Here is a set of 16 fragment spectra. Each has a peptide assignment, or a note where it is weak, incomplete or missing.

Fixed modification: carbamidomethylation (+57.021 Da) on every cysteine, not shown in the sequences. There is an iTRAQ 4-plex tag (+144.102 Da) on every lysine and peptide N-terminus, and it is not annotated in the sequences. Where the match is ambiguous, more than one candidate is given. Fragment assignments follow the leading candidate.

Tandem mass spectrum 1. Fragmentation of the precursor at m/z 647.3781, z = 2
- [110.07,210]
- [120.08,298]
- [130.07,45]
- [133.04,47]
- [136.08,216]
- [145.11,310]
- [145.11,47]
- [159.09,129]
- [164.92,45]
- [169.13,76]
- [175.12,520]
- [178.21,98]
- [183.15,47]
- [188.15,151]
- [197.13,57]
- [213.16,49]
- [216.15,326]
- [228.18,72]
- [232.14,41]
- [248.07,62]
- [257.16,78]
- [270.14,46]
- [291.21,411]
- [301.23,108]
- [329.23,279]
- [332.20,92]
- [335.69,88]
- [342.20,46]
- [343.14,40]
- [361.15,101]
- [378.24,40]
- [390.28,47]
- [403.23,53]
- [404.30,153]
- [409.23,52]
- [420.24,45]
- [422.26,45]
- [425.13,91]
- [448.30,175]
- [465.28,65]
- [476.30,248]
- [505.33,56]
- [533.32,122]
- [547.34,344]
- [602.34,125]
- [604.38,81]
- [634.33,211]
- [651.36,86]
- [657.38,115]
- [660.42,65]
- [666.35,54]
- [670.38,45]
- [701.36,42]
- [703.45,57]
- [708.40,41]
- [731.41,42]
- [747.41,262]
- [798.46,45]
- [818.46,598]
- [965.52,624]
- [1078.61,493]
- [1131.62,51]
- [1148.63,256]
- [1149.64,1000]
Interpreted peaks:
ion	m/z
immonium F	120.08
immonium C(cam)	133.04
cleaved tag	145.11
y1	175.12
int LV	213.16
b1	216.15
int SC	248.07
y2-NH3	257.16
a2	301.23
b2	329.23
int LFA	332.20
int ISC-H2O	343.14
int ISC	361.15
a3	448.30
b3	476.30
b4	547.34
y5	634.33
b5	660.42
y6	747.41
y7	818.46
y8	965.52
y9	1078.61
Candidate: ALFAISCLVR
Confidence: 99%
Could also be: n/a
Modifications: only the fixed ones

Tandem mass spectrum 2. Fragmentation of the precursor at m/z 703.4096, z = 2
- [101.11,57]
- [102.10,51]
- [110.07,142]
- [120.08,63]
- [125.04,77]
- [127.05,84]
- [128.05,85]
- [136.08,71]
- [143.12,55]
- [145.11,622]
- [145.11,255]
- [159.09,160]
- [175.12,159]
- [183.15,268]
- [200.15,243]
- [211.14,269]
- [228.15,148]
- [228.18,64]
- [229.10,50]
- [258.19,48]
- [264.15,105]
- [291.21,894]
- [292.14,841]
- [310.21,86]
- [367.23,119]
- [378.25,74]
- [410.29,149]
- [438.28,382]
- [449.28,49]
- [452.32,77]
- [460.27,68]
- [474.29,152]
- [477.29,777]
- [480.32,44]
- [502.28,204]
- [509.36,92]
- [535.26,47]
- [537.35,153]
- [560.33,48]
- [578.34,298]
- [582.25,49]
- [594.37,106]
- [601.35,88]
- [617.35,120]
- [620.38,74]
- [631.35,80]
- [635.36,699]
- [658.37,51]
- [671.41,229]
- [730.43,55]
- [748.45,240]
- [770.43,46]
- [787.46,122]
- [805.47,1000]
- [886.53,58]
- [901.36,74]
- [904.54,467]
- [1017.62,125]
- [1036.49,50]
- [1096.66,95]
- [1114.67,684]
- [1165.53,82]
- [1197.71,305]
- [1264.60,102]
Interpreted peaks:
ion	m/z
cleaved tag	145.11
immonium W	159.09
int PL-CO	183.15
int PL	211.14
a1	264.15
y1	291.21
b1	292.14
int PLV	310.21
int PLVG	367.23
b3-CH4SO	438.28
y2-NH3	460.27
a3	474.29
y2	477.29
int PLVGL	480.32
b3	502.28
b4-CH4SO	537.35
y3-H2O	560.33
y3	578.34
b5-CH4SO	594.37
b4	601.35
y4-H2O	617.35
y4	635.36
b5	658.37
precursor-CH4SO 2+	671.41
y5-H2O	730.43
y5	748.45
y6-H2O	787.46
y6	805.47
y7-H2O	886.53
y7	904.54
y8	1017.62
y9-H2O	1096.66
y9	1114.67
Candidate: M(ox)PLVGLGTWK
Confidence: 50%
Could also be: M(ox)PIVGLGTWK, probability 50%
These differ only by I and L, which have the same mass.

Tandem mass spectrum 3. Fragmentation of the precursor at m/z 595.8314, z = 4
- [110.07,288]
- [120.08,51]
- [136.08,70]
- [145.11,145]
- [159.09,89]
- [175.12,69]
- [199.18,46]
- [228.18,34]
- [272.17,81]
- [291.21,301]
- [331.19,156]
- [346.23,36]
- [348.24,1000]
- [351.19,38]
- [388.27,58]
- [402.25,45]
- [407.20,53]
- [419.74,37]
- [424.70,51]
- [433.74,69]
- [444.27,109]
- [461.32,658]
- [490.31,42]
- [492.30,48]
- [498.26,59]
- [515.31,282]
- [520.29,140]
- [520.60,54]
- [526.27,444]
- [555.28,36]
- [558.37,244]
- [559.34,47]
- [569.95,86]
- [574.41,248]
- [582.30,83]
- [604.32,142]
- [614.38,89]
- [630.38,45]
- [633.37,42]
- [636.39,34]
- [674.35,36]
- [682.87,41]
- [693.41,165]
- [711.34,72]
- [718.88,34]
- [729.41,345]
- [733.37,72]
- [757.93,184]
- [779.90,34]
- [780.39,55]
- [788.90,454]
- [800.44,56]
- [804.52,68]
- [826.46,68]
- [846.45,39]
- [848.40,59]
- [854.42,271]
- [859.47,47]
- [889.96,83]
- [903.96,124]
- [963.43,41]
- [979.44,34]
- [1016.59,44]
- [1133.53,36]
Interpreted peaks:
ion	m/z
immonium H	110.07
cleaved tag	145.11
immonium W	159.09
y1	291.21
b1	331.19
y2	348.24
b6 2+	433.74
b2	444.27
y3	461.32
b7 2+	498.26
b3	515.31
b12 3+	526.27
b8 2+	555.28
b13 3+	569.95
y4	574.41
b4	614.38
y10 2+	636.39
b10-NH3 2+	674.35
b10 2+	682.87
y11 2+	693.41
b5	729.41
y12 2+	757.93
b12-H2O 2+	779.90
b12-NH3 2+	780.39
b12 2+	788.90
y6	804.52
y13 2+	826.46
b13 2+	854.42
b14 2+	903.96
y8	1016.59
Candidate: WLAVDHENVRPDMVLLGK
Confidence: 99%
Could also be: n/a
Modifications: only the fixed ones

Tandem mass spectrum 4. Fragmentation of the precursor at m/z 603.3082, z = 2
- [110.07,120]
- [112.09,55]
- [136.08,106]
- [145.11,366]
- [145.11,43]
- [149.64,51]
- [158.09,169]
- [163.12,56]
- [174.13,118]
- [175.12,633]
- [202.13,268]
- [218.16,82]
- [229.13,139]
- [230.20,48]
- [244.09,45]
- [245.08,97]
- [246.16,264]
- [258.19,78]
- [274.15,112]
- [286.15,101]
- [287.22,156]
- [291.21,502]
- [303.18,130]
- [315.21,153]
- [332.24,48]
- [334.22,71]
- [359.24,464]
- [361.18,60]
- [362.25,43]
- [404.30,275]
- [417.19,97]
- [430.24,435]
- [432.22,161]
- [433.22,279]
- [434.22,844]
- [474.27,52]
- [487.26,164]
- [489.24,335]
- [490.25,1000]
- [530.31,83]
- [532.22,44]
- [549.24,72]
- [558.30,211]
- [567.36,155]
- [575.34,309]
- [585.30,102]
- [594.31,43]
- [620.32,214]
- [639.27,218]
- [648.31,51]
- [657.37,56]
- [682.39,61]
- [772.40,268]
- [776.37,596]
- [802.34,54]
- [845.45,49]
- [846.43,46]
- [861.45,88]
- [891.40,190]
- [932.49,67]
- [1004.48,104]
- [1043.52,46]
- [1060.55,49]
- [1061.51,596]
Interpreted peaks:
ion	m/z
immonium R-NH3	112.09
cleaved tag	145.11
y1-NH3	158.09
a1	174.13
y1	175.12
b1	202.13
y2-NH3	229.13
int DGA	244.09
y2	246.16
y3-NH3	286.15
a2	287.22
y3	303.18
b2	315.21
y4-NH3	417.19
b3	430.24
y4	434.22
b4	487.26
a5	530.31
y5-NH3	532.22
y5	549.24
b5	558.30
y6	648.31
b6	657.37
b7	772.40
y8	776.37
y9	891.40
y10	1004.48
Candidate: GLDGAVDMGAR
Confidence: 99%
Could also be: n/a
Modifications: only the fixed ones

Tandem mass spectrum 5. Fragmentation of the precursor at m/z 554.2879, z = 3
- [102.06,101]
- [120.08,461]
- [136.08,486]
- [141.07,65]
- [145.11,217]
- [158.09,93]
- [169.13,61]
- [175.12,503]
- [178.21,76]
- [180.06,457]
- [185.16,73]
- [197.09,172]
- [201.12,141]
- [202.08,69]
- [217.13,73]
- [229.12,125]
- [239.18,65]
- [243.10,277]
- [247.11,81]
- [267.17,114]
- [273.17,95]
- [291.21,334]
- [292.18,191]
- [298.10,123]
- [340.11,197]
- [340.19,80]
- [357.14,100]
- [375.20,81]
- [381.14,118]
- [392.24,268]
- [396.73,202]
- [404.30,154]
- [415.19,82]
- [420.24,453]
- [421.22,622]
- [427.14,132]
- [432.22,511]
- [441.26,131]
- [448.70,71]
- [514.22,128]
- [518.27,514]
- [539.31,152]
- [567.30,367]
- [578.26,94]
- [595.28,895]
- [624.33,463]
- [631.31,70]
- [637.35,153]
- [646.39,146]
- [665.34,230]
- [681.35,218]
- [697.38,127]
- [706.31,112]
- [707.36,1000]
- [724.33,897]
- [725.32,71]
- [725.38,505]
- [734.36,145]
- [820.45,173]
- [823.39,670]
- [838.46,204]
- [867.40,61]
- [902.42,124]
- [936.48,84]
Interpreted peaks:
ion	m/z
immonium E	102.06
immonium F	120.08
immonium Y	136.08
cleaved tag	145.11
y1-NH3	158.09
y1	175.12
int VE-CO	201.12
int VE	229.12
b2	273.17
y3	375.20
a3	392.24
y4-NH3	415.19
b3	420.24
y4	432.22
a4	539.31
b4	567.30
y5-NH3	578.26
y5	595.28
b5	624.33
y6-H2O	706.31
b6-H2O	707.36
y6	724.33
b7-H2O	820.45
y7	823.39
b7	838.46
y8	936.48
Candidate: AGFFGTIVEYGAER
Confidence: 99%
Could also be: n/a
Modifications: only the fixed ones

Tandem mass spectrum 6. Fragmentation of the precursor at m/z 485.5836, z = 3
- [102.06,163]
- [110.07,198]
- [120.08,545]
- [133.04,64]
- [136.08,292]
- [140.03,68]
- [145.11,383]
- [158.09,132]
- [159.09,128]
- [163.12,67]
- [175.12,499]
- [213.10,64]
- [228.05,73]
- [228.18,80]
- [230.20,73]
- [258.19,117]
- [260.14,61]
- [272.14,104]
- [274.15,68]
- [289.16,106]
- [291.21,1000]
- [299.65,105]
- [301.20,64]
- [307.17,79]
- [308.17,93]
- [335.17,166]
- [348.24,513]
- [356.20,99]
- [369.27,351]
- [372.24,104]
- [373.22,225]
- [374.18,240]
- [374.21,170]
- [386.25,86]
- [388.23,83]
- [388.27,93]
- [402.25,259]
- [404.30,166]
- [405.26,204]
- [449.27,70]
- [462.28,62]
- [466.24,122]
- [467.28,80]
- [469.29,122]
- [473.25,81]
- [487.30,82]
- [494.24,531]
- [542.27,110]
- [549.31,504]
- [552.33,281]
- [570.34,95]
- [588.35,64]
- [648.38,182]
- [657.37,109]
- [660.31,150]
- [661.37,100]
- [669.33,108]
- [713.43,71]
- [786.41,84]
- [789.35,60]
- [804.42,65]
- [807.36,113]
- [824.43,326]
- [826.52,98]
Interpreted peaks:
ion	m/z
immonium E	102.06
immonium F	120.08
immonium Y	136.08
cleaved tag	145.11
y1-NH3	158.09
y1	175.12
y2-NH3	272.14
y2	289.16
b1	308.17
y3	402.25
a3	466.24
b3	494.24
y4	549.31
y5	648.38
b5-H2O	660.31
b6-H2O	789.35
b6	807.36
Candidate: YGEPSEVFINR
Confidence: 99%
Could also be: n/a
Modifications: only the fixed ones

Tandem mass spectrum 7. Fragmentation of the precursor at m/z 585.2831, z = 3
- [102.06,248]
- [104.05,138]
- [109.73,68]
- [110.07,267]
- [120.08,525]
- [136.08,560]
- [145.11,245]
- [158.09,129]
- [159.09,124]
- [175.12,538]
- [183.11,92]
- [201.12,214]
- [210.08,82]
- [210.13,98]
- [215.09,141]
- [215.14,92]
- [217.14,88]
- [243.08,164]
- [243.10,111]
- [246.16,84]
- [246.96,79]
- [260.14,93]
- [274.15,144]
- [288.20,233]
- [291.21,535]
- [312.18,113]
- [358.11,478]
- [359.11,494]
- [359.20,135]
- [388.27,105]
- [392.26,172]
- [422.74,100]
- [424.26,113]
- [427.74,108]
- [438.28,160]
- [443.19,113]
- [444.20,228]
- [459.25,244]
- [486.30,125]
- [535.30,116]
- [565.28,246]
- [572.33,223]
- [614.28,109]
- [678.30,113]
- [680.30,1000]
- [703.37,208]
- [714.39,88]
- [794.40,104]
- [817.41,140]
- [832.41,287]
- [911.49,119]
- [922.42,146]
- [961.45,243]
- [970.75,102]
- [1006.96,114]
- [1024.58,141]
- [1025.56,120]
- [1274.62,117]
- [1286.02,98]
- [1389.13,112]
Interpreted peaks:
ion	m/z
immonium E	102.06
immonium M	104.05
immonium H	110.07
immonium F	120.08
immonium Y	136.08
cleaved tag	145.11
y1-NH3	158.09
y1	175.12
a1	246.16
b1	274.15
y2	312.18
y3	459.25
b3	565.28
y4	572.33
b4	680.30
y5	703.37
y6	832.41
b6	922.42
y7	961.45
Candidate: EYQDIEEMIFHR
Confidence: 99%
Could also be: n/a
Modifications: only the fixed ones

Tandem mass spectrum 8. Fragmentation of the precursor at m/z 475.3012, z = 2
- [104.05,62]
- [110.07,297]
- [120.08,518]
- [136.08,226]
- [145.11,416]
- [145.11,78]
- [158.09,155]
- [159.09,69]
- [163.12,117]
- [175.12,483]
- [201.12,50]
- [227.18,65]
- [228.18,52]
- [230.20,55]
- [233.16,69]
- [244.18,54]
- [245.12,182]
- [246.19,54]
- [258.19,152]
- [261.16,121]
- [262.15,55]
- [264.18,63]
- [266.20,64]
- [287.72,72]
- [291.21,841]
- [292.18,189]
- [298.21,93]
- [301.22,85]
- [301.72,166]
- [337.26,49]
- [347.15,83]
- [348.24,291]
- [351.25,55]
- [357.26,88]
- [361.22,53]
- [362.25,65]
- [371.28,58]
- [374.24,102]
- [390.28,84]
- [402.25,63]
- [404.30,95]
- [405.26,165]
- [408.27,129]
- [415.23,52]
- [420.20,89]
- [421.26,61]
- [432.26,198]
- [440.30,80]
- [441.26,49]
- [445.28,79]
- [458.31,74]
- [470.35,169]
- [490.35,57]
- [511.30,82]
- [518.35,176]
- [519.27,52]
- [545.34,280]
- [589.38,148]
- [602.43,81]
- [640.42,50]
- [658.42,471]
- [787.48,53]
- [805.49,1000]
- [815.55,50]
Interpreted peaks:
ion	m/z
immonium F	120.08
cleaved tag	145.11
y1-NH3	158.09
y1	175.12
y2-NH3	245.12
y2	262.15
a1	264.18
b1	292.18
int LLA	298.21
y3	361.22
b2	405.26
y4-NH3	415.23
y4	432.26
a3	490.35
b3	518.35
y5	545.34
b4	589.38
y6-H2O	640.42
y6	658.42
Candidate: FLLAVSR
Confidence: 95%
Could also be: n/a
Modifications: only the fixed ones

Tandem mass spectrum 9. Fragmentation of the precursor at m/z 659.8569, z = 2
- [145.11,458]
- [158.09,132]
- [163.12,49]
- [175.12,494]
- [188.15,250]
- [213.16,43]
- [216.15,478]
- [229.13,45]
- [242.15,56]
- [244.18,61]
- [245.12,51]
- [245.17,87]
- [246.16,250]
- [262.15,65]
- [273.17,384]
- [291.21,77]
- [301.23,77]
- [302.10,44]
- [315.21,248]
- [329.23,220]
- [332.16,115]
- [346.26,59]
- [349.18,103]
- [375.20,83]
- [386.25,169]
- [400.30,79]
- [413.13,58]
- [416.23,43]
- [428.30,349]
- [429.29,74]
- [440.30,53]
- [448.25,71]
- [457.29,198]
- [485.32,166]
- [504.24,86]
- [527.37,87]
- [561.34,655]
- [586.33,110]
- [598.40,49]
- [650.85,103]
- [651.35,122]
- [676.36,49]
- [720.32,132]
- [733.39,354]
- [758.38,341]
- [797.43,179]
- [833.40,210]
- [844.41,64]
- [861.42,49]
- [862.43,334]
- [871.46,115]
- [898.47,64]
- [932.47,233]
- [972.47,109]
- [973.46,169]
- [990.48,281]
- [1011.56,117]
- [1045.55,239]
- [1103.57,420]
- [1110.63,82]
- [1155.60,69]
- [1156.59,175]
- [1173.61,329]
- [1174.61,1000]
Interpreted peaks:
ion	m/z
cleaved tag	145.11
y1-NH3	158.09
y1	175.12
a1	188.15
int LV	213.16
b1	216.15
int LQ	242.15
y2-NH3	245.12
y2	262.15
a2	301.23
int EGD	302.10
b2	329.23
y3-NH3	332.16
y3	349.18
a3	429.29
y4	448.25
b3	457.29
y5	561.34
b4	586.33
precursor-H2O 2+	650.85
precursor-NH3 2+	651.35
y6	676.36
y7	733.39
b6	758.38
y8-H2O	844.41
y8	862.43
b7	871.46
y9-H2O	972.47
y9-NH3	973.46
y9	990.48
y10	1103.57
Candidate: ALQEGDLVSSR
Confidence: 99%
Could also be: n/a
Modifications: only the fixed ones

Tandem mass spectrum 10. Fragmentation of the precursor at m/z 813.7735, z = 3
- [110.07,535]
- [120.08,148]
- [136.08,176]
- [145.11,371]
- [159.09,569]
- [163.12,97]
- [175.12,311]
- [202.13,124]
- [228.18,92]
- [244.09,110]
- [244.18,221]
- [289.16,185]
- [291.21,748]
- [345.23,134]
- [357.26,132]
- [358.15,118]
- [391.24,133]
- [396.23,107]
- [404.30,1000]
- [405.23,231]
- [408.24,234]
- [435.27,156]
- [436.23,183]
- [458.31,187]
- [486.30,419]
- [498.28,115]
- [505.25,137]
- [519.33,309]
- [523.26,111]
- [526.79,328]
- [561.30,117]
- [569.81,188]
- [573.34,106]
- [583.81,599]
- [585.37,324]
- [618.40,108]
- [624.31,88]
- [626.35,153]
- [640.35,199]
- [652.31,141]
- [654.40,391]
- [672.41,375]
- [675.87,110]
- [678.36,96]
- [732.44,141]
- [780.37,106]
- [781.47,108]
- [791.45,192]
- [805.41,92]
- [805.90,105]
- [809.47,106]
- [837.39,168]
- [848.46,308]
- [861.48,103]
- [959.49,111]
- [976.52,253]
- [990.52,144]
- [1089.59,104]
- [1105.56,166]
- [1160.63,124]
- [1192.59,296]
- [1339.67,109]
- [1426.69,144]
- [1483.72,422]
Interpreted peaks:
ion	m/z
immonium H	110.07
cleaved tag	145.11
immonium W	159.09
int EN	244.09
b1	244.18
y1	291.21
b2	357.26
int WGN	358.15
b6-H2O 2+	396.23
y2	404.30
b6 2+	405.23
a3	458.31
b3	486.30
b7 2+	498.28
y3	519.33
b8 2+	526.79
b9 2+	583.81
b4	585.37
y4	618.40
b10 2+	640.35
b5-H2O	654.40
b5	672.41
b11 2+	675.87
y5	732.44
a6	781.47
b6-H2O	791.45
b6	809.47
y6	861.48
y7	990.52
y8	1089.59
y9	1160.63
Candidate: VIEVSHWGNIAVEENVDLK
Confidence: 99%
Could also be: n/a
Modifications: only the fixed ones

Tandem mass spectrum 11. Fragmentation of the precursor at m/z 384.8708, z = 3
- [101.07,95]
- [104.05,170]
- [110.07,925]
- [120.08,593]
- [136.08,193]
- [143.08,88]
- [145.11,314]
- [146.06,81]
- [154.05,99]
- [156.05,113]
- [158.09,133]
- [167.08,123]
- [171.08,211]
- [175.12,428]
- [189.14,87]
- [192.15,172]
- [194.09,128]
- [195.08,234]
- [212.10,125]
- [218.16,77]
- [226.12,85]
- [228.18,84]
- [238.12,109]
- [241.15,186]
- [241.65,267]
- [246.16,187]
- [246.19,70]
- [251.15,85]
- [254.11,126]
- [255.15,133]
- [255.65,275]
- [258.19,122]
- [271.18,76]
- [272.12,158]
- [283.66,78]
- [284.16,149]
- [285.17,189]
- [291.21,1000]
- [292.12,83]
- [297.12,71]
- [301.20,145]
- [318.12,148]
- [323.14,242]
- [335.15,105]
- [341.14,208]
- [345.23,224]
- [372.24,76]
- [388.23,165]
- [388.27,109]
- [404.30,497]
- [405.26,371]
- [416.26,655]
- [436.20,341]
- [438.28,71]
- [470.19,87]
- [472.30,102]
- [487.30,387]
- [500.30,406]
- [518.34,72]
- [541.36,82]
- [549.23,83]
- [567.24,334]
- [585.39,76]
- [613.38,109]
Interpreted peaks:
ion	m/z
immonium M	104.05
cleaved tag	145.11
y1-NH3	158.09
y1	175.12
a1	218.16
b1	246.16
y2-NH3	318.12
y2	335.15
b2	345.23
a3	388.27
b3	416.26
y3	436.20
b4	487.30
y4-H2O	549.23
y4	567.24
Candidate: TVAAVMTCR
Confidence: 99%
Could also be: n/a
Modifications: only the fixed ones

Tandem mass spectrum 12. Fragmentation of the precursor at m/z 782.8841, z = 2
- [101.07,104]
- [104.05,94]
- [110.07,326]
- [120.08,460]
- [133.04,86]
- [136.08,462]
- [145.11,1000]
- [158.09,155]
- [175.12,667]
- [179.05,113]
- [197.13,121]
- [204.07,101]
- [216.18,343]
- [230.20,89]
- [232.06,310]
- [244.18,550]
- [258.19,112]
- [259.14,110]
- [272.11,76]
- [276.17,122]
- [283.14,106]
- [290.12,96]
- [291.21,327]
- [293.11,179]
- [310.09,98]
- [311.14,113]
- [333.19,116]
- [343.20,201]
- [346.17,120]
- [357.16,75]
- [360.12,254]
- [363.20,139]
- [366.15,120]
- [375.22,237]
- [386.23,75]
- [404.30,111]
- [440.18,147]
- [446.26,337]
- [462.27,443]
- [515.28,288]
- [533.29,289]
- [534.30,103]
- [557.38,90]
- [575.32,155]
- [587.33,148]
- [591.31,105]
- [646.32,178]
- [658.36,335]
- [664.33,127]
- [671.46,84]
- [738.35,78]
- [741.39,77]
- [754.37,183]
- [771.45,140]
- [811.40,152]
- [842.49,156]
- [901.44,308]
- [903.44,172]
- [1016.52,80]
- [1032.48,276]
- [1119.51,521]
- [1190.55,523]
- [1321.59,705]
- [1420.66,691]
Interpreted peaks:
ion	m/z
immonium M	104.05
immonium F	120.08
immonium Y	136.08
cleaved tag	145.11
y1-NH3	158.09
y1	175.12
a1	216.18
b1	244.18
y2-NH3	259.14
int MAS-H2O	272.11
y2	276.17
int FY-CO	283.14
int MAS	290.12
int YE	293.11
int FY	311.14
y3-NH3	346.17
y3	363.20
int SMF	366.15
b2	375.22
int FYE	440.18
b3	446.26
y4	462.27
b4-H2O	515.28
b4	533.29
y5	591.31
b5-H2O	646.32
b5	664.33
y6	754.37
b6	811.40
y7	901.44
y8	1032.48
y9	1119.51
y10	1190.55
y11	1321.59
Candidate: VMASMFYEVSTR
Confidence: 99%
Could also be: n/a
Modifications: only the fixed ones

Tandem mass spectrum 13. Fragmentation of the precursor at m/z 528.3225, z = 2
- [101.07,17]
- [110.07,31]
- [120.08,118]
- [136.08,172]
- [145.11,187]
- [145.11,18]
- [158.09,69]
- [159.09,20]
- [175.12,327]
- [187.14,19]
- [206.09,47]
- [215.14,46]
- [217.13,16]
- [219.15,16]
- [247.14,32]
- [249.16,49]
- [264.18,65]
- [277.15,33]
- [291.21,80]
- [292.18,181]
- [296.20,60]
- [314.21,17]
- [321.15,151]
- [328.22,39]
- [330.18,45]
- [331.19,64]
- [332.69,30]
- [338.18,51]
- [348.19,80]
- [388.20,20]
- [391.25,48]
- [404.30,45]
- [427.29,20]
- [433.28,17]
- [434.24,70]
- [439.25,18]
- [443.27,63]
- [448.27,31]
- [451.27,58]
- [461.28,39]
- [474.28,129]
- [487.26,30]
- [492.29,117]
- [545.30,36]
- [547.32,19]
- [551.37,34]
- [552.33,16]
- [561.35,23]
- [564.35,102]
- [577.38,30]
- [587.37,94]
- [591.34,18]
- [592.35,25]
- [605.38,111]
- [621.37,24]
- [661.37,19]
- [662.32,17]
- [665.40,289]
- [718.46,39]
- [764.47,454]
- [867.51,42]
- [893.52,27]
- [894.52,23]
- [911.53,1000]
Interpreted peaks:
ion	m/z
immonium F	120.08
immonium Y	136.08
cleaved tag	145.11
y1-NH3	158.09
y1	175.12
int TL-CO	187.14
int TL	215.14
int LY-CO	249.16
a1	264.18
int LY	277.15
b1	292.18
int VTL-H2O	296.20
int VTL	314.21
y2-NH3	321.15
int TLL	328.22
y2	338.18
b2	391.25
int VTLL	427.29
y3-NH3	434.24
y3	451.27
b3-H2O	474.28
b3	492.29
y4-NH3	547.32
y4	564.35
a4	577.38
b4-H2O	587.37
b4	605.38
y5	665.40
b5	718.46
y6	764.47
Candidate: FVTLLYR
Confidence: 99%
Could also be: n/a
Modifications: only the fixed ones

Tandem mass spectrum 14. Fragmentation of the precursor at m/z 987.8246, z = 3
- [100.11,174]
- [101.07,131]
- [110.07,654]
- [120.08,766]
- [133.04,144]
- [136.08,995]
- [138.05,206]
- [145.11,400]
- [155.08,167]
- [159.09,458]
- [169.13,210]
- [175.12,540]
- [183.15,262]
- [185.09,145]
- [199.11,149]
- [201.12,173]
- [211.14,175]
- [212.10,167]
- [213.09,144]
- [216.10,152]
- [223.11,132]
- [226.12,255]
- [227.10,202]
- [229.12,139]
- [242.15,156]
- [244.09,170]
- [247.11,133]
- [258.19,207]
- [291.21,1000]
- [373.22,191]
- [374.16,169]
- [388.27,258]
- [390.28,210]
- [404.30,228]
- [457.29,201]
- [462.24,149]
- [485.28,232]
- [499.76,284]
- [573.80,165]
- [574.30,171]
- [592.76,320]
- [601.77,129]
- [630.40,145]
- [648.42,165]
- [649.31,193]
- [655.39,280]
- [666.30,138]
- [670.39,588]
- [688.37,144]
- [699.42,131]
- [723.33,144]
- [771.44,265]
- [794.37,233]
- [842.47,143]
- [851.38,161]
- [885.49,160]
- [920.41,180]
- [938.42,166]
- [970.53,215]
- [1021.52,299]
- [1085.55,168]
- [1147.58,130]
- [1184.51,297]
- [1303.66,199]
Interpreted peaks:
ion	m/z
immonium Q	101.07
immonium F	120.08
immonium C(cam)	133.04
immonium Y	136.08
cleaved tag	145.11
y1	175.12
int AGS	216.10
b4	666.30
y6	670.39
b5	723.33
y7	771.44
b6	794.37
y8	842.47
b7	851.38
b8-H2O	920.41
b8	938.42
y9	970.53
y10	1085.55
b10-H2O	1184.51
y12	1303.66
Candidate: YTPCGAGSYTIMVLFADQATPTSPIR
Confidence: 90%
Could also be: n/a
Modifications: only the fixed ones

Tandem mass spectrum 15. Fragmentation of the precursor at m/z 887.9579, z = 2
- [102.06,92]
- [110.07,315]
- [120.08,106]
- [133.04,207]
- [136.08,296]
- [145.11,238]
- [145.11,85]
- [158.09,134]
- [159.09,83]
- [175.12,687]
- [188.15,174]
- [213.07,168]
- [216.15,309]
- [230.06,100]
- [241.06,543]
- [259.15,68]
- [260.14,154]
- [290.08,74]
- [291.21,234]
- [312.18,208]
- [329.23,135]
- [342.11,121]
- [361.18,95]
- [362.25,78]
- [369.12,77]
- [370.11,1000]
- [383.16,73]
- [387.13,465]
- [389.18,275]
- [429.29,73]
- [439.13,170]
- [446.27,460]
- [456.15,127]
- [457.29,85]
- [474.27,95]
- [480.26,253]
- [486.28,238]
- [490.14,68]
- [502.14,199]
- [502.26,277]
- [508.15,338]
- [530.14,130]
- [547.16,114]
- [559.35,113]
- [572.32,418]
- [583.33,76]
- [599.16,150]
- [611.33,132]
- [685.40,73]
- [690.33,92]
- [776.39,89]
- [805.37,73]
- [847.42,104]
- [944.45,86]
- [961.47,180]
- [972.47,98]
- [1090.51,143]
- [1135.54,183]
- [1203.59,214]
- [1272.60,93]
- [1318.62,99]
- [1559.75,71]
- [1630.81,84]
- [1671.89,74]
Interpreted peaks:
ion	m/z
immonium E	102.06
cleaved tag	145.11
y1-NH3	158.09
y1	175.12
a1	188.15
b1	216.15
b2	329.23
a3	429.29
y4	446.27
b3	457.29
b4	572.32
b5	685.40
y8	776.39
y9	847.42
y10	961.47
y11	1090.51
y12	1203.59
y13	1318.62
y15	1559.75
Candidate: ALQDLENAASGDATVR
Confidence: 99%
Could also be: n/a
Modifications: only the fixed ones

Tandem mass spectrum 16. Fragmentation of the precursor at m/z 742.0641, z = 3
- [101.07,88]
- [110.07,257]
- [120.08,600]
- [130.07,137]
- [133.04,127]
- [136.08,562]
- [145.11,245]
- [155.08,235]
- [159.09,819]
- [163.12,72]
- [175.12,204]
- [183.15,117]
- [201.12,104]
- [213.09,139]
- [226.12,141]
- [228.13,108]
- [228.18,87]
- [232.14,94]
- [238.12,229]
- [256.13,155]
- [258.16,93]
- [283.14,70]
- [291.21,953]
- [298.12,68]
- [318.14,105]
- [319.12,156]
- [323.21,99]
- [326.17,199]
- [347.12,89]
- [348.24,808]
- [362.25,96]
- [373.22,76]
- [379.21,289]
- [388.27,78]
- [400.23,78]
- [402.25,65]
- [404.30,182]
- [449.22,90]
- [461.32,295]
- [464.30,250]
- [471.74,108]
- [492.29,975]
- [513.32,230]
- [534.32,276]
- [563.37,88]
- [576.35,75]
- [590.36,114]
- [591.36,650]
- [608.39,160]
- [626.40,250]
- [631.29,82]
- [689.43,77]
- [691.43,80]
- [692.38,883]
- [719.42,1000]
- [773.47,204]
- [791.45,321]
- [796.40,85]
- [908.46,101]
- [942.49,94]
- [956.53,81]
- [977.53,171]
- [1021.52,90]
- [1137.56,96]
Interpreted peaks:
ion	m/z
immonium Q	101.07
immonium F	120.08
immonium C(cam)	133.04
cleaved tag	145.11
int PG	155.08
immonium W	159.09
int VT	201.12
int QP	226.12
int VQ	228.13
b1	232.14
int PGT-H2O	238.12
int PGT	256.13
y1	291.21
int CW-CO	319.12
int CW	347.12
y2	348.24
b2	379.21
a3	464.30
b3	492.29
y3	534.32
a4	563.37
b4	591.36
y5	692.38
b5	719.42
y6	791.45
b8-H2O	956.53
y7	977.53
y8	1137.56
Candidate: SFLVQPGTLCWVTGWGK
Confidence: 99%
Could also be: n/a
Modifications: only the fixed ones

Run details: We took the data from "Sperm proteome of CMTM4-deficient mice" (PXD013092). The biological material was derived from Mus musculus. Recorded for this sample: material: sperm; itraq mix: Cmtm4 knockout and wild type. The peptides result from digestion with trypsin. The instrument was Q Exactive.